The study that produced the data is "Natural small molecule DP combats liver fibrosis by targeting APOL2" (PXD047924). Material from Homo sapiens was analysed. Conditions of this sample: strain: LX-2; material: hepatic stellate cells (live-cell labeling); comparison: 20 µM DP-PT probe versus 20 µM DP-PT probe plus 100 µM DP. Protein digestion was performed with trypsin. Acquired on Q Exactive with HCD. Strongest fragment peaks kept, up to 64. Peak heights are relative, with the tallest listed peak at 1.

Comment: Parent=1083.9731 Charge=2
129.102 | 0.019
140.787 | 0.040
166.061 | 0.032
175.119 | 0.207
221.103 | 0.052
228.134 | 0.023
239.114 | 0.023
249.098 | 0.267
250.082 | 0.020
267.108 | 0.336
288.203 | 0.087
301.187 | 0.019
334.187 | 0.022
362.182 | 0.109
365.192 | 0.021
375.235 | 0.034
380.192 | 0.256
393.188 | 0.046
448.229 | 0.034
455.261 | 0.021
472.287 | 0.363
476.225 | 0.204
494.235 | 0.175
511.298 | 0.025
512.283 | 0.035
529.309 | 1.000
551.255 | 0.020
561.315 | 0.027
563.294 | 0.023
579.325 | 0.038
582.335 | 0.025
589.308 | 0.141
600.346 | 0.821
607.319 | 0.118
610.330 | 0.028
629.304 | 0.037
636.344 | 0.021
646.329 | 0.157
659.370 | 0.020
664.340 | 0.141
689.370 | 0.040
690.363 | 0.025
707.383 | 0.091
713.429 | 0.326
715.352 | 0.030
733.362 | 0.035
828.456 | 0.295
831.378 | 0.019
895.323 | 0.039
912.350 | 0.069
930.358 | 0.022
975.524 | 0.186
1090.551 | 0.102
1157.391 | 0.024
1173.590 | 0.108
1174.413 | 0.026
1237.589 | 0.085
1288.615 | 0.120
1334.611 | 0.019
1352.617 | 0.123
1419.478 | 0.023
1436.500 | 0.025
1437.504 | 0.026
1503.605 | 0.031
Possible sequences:
- EHINLGC(triox)DM(ox)DFDIAGPSIR (confidence 0.90)
Modifications: trioxidation on C7 and oxidation on M9; Chemical formula: C89H139N25O34S2; Calculated mass: 2165.9358 Da; Explained intensity: 89%; Cleavages seen: 17 of 18; Taxon: Homo sapiens; Measured neutral mass: 2165.932 Da; Residues whose order the peaks leave open: E1-H2
Assignments: 175.119 is y1 | 228.134 is internal-IN | 239.114 is a2 | 249.098 is b2-H2O | 267.108 is b2 | 288.203 is y2 | 362.182 is b3-H2O | 365.192 is internal-HIN | 375.235 is y3 | 380.192 is b3 | 455.261 is y4-NH3 | 472.287 is y4 | 476.225 is b4-H2O | 494.235 is b4 | 511.298 is y5-H2O | 512.283 is y5-NH3 | 529.309 is y5 | 579.325 is a5 | 582.335 is y6-H2O | 589.308 is b5-H2O | 600.346 is y6 | 607.319 is b5 | 636.344 is a6 | 646.329 is b6-H2O | 664.340 is b6 | 713.429 is y7 | 828.456 is y8 | 912.350 is b8-H2O | 930.358 is b8 | 975.524 is y9 | 1090.551 is y10 | 1173.590 is y11-CH4SO | 1174.413 is b10-H2O | 1237.589 is y11 | 1288.615 is y12-CH4SO | 1334.611 is y12-H2O | 1352.617 is y12 | 1436.500 is b12-H2O | 1437.504 is b12-H2O M+1 | 1503.605 is y13